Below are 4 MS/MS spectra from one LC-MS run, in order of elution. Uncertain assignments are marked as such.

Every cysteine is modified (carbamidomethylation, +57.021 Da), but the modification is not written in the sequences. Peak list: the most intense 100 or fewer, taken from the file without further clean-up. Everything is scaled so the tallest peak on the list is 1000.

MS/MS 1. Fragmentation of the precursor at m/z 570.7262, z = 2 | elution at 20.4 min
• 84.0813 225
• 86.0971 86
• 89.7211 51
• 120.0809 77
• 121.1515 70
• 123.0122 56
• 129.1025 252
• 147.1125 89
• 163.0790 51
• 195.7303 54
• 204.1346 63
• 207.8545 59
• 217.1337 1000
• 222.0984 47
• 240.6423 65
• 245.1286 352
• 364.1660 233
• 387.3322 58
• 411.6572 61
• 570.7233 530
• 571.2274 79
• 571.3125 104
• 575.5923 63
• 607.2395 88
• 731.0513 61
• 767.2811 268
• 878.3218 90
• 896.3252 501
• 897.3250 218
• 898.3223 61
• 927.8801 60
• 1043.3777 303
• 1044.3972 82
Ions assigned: 147.11 (y1 +K) | 204.13 (y2 +G) | 364.17 (y3 +C) | 767.28 (y6 +CNE) | 896.33 (y7 +E) | 245.13 (b2 +PF) | 129.10 (y1-H2O) | 878.32 (y7-H2O) | 217.13 (a2) | 570.72 (precursor++) | 84.08 (K-NH3 immonium) | 120.08 (F immonium) | 571.23 (precursor++ M+1) | 897.33 (y7 M+1) | 898.32 (y7 M+2)
Likeliest peptide: PFECNECGK (confidence 55%); else PFECN(+0.98)QCGK (confidence 10%); else PFECNQ(+0.98)CGK (confidence 10%); else PFECQDCGK (confidence 10%)

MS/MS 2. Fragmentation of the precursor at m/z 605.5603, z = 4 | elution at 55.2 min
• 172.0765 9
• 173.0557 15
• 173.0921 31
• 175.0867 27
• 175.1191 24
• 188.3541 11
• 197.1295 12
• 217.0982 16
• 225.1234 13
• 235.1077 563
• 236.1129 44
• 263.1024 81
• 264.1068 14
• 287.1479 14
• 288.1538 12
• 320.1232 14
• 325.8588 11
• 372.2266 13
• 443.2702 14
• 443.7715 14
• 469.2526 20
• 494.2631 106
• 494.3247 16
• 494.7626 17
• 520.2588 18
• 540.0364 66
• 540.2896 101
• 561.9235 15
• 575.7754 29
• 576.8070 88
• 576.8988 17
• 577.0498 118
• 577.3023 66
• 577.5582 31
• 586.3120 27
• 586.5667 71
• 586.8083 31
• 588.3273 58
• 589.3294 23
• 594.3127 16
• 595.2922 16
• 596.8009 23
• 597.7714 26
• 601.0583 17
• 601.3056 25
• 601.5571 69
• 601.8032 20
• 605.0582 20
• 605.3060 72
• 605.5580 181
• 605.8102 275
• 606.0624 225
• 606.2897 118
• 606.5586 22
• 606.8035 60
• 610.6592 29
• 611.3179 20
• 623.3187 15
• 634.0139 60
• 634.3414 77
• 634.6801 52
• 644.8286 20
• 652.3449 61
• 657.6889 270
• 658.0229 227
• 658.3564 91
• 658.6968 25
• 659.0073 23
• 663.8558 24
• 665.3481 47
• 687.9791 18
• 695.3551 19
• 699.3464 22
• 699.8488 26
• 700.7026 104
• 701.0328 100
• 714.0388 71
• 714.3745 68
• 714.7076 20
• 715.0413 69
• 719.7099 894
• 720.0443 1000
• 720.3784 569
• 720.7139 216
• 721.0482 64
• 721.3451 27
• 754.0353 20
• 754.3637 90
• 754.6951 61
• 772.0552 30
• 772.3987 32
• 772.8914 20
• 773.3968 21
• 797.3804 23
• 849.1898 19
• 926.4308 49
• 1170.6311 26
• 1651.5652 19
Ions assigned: 175.12 (y1 +R) | 623.32 (y5) | 494.26 (y8++ +RHA) | 595.29 (y10++ +SD) | 634.01 (y16+++) | 657.69 (y17+++ +A) | 700.70 (y18+++ +E) | 719.71 (y19+++ +G) | 540.04 (y19++++) | 263.10 (b2 +DF) | 320.12 (b3 +G) | 235.11 (a2) | 601.06 (precursor-H2O++++) | 601.31 (precursor-NH3++++) | 605.56 (precursor++++) | 173.09 (internal TA) | 236.11 (a2 M+1) | 264.11 (b2 M+1) | 494.76 (y8++ M+1) | 540.29 (y19++++ M+1) | 601.56 (precursor-NH3++++ M+1) | 601.80 (precursor-NH3++++ M+2) | 605.81 (precursor++++ M+1) | 606.06 (precursor++++ M+2) | 658.02 (y17+++ M+1) | 658.36 (y17+++ M+2) | 658.70 (y17+++ M+3) | 701.03 (y18+++ M+1) | 720.04 (y19+++ M+1) | 720.38 (y19+++ M+2) | 720.71 (y19+++ M+3)
Likeliest peptide: DFGEAAKREILSDRHAFETAR (confidence 90%)
Explained intensity: 70% | Bonds covered: 8 of 20 | Stretches of unproven order: D1-F2, A6-L11, S12-D13, R14-A16, F17-A20

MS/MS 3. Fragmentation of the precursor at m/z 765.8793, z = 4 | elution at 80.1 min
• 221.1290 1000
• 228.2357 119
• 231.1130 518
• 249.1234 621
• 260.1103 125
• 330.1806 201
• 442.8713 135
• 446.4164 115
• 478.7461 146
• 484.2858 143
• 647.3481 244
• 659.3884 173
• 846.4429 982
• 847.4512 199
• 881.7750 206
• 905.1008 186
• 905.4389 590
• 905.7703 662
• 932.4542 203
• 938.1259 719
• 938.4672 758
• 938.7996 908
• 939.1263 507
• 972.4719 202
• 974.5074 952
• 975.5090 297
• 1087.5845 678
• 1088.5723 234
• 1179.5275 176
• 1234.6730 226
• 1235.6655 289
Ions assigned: 484.29 (y4) | 647.35 (y5 +Y) | 846.44 (y7 +AQ) | 974.51 (y8 +Q) | 1087.58 (y9 +L) | 905.10 (y22+++) | 938.13 (y23+++ +V) | 249.12 (b2 +FT) | 478.75 (y8-H2O++) | 231.11 (b2-H2O) | 330.18 (b3-H2O) | 221.13 (a2) | 847.45 (y7 M+1) | 905.44 (y22+++ M+1) | 905.77 (y22+++ M+2) | 938.47 (y23+++ M+1) | 938.80 (y23+++ M+2) | 939.13 (y23+++ M+3) | 975.51 (y8 M+1)
Likeliest peptide: FTVAESCDRIKDEFQFLQAQYHSLK (confidence 90%)
Explained intensity: 82% | Bonds covered: 7 of 24 | Stretches of unproven order: F1-T2, A4-F16, A19-Q20, H22-K25

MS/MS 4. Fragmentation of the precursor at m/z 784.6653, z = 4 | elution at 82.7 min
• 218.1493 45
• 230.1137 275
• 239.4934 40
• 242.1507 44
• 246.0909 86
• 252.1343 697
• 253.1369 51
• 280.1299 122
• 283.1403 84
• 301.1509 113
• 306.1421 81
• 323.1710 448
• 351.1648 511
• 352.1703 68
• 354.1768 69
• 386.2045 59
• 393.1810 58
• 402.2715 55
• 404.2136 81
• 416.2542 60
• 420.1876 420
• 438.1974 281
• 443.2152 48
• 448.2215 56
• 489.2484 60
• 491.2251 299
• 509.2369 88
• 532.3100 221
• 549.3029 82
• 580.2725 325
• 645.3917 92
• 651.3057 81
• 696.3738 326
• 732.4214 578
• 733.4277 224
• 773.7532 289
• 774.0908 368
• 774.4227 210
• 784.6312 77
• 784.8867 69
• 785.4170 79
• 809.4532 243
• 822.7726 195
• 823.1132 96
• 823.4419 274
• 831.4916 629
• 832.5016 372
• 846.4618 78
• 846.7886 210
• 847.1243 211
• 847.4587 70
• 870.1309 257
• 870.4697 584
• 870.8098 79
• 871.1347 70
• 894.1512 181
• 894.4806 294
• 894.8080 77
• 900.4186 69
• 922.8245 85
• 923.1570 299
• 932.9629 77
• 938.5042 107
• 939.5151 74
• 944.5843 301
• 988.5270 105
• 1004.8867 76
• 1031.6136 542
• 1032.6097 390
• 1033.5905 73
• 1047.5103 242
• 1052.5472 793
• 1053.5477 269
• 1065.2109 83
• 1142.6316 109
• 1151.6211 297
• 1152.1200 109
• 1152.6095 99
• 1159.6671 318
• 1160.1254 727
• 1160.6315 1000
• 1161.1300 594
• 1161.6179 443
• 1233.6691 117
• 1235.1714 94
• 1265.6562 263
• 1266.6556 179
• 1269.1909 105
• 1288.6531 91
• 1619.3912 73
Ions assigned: 404.21 (y3 +QEK) | 532.31 (y4 +K) | 645.39 (y5 +I) | 732.42 (y6 +S) | 831.49 (y7 +V) | 416.25 (y7++) | 944.58 (y8 +L) | 1031.61 (y9 +S) | 1159.67 (y10 +Q) | 1160.13 (y20++) | 773.75 (y20+++) | 1233.67 (y21++ +F) | 822.77 (y21+++) | 1269.19 (y22++ +A) | 846.46 (y22+++) | 870.13 (y23+++ +A) | 922.82 (y25+++ +SA) | 386.20 (y3-H2O) | 1142.63 (y10-NH3) | 823.44 (y14-NH3++) | 1151.62 (y20-NH3++) | 280.13 (b3-H2O) | 351.16 (b4-H2O) | 438.20 (b5-H2O) | 509.24 (b6-H2O) | 580.27 (b7-H2O) | 651.31 (b8-H2O) | 230.11 (internal AAS) | 242.15 (internal LQ) | 301.15 (internal AASA) | 352.17 (b4-H2O M+1) | 733.43 (y6 M+1) | 774.09 (y20+++ M+1) | 774.42 (y20+++ M+2) | 823.11 (y21+++ M+1) | 832.50 (y7 M+1) | 846.79 (y22+++ M+1) | 847.12 (y22+++ M+2) | 847.46 (y22+++ M+3) | 870.47 (y23+++ M+1) | 870.81 (y23+++ M+2) | 923.16 (y25+++ M+1) | 1032.61 (y9 M+1) | 1152.12 (y20-NH3++ M+1) | 1160.63 (y20++ M+1) | 1161.13 (y20++ M+2)
Likeliest peptide: EPAASAAAFPSQRTSWGFLQSLVSIKQEK via the M+1 peak (confidence 90%)
Explained intensity: 62% | Bonds covered: 13 of 28 | Stretches of unproven order: E1-A4, S5-A6, P10-L19, Q27-K29

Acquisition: The sample analysed here came from Homo sapiens. Experimental condition: strain: U2OS; extract: His10-SUMO-2 conjugate purification (denaturing). Proteins were digested with trypsin. The method of fragmentation was HCD.